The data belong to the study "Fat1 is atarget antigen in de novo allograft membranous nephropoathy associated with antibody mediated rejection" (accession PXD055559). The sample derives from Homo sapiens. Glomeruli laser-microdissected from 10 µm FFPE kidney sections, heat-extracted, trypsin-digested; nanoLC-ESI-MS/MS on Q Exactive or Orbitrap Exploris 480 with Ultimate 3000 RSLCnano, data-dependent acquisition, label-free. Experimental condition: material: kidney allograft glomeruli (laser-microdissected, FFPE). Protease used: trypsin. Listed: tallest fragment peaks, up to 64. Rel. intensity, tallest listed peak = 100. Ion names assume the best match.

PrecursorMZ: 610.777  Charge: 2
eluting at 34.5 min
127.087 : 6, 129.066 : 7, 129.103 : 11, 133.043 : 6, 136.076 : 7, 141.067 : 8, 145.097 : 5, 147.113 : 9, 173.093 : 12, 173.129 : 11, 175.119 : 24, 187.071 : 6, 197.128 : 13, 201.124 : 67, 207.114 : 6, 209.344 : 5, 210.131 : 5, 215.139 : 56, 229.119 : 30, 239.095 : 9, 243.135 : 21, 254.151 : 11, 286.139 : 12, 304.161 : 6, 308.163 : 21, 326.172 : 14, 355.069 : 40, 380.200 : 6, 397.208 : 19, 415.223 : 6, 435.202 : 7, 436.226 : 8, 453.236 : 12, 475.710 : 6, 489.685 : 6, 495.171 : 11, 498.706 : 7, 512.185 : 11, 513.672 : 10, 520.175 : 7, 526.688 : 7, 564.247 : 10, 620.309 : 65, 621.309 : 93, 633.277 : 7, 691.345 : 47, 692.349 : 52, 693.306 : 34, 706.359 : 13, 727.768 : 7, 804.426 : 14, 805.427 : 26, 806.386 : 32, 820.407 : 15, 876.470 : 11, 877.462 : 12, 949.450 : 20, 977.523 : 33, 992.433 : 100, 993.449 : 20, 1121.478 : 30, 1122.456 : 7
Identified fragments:
y1 175.119
y2 304.161
y3 435.202
y4 564.247
y8 992.433
y9 1121.478
b2 229.119
b3 286.139
a2 201.124
Best hit: VEGELEEMER, very high, 99%
Modifications: none
Formula: C49H81N13O21S
Calculated mass: 1219.5391 Da
Matched intensity: 24%
Bonds covered: 7 of 9
From protein: Myosin-10 (MYH10, P35580)
Organism: Homo sapiens
Neutral mass: 1219.539 Da
Stretches of unproven order: E4-E6